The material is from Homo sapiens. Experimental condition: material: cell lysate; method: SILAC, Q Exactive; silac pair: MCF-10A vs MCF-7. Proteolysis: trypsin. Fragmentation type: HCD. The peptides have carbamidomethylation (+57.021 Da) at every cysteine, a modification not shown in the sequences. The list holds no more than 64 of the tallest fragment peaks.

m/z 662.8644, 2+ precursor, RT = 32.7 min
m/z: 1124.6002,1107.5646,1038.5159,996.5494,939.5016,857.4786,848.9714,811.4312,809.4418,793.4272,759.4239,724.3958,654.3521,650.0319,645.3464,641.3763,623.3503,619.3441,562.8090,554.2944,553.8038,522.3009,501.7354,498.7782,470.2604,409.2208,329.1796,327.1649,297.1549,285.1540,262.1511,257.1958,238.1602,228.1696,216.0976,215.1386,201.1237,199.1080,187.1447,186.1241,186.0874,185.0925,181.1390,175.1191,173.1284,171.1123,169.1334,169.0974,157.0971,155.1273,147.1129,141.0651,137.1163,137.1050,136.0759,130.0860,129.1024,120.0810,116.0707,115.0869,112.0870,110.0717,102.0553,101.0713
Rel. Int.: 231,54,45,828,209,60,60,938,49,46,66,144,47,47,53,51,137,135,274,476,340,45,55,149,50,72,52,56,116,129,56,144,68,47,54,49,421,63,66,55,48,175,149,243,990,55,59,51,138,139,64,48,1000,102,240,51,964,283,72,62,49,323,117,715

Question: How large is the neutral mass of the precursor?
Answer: 1323.714 Da; that is (m/z − 1.00728) times 2.

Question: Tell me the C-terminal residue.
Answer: Arginine, symbol R.

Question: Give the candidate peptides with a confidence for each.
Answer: SLQGKSTTLFSR (confident, 99%)

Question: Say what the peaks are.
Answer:
101.07 imm. Q
112.09 imm. R-NH3
120.08 imm. F
173.13 a2
175.12 y1
186.09 int QG
186.12 int GK
187.14 int TL-CO
201.12 b2
215.14 int TL
262.15 y2
329.18 b3
409.22 y3
470.26 y8++
498.78 y9++
522.30 y4
553.80 y10-H2O++
554.29 y10-NH3++
562.81 y10++
619.34 y11++
623.35 y5
654.35 prec-NH3++
724.40 y6
793.43 y7-H2O
811.43 y7
996.55 y9
1107.56 y10-NH3
1124.60 y10